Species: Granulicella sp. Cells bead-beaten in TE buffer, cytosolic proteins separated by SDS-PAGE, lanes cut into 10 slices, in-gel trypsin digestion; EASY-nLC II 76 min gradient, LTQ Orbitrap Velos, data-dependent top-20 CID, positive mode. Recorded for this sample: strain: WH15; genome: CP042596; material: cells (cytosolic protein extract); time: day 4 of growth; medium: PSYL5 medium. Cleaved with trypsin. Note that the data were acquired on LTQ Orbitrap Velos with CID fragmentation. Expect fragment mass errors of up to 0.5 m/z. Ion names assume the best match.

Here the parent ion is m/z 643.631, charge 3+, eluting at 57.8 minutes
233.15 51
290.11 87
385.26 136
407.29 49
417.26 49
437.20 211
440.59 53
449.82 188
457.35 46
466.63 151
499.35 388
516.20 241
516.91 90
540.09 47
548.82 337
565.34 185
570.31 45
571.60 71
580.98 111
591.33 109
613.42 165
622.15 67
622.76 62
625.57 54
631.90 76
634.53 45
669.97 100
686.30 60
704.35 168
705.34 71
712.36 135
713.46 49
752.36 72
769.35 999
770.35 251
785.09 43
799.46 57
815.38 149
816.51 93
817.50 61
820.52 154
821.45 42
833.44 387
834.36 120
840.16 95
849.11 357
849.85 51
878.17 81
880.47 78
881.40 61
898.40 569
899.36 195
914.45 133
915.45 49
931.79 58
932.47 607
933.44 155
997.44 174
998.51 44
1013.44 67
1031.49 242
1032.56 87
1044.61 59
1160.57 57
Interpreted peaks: none made
Call: unassigned